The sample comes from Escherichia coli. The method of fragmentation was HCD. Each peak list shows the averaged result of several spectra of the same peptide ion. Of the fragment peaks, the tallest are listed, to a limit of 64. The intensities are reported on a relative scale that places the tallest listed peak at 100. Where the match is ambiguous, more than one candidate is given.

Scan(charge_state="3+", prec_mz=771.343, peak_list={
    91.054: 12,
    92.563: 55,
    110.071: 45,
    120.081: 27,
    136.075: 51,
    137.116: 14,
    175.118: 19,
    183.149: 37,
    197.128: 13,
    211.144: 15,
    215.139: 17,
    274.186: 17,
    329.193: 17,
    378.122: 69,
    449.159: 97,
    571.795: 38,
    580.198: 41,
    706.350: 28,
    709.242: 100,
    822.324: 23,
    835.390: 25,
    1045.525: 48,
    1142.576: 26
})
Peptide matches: {"C[Pyro-carbamidomethyl]PHAMEICSSAPPLEEFTPGR": "99%"}
Modifications: cyclised carbamidomethylation on C1
Calculated monoisotopic mass: 2311.0072 Da
Bond coverage: 11 of 20
From protein: Oligopeptide transport ATP-binding protein OppD (oppD, P76027)
Protein positions: 305-325
Species: Escherichia coli
Order taken from the database: C1-H3, C8-A11, P13-L14, E16-T18, P19-G20
Ions assigned:
b6: 709.242
b4: 449.159
b3: 378.122
y9: 1045.525
imm(H): 110.071
b5: 580.198
y10++: 571.795
internal PL-CO: 183.149
y6: 706.350
imm(F): 120.081
y10: 1142.576
y7: 835.390
b7: 822.324
y1: 175.118
y3: 329.193
internal PL: 211.144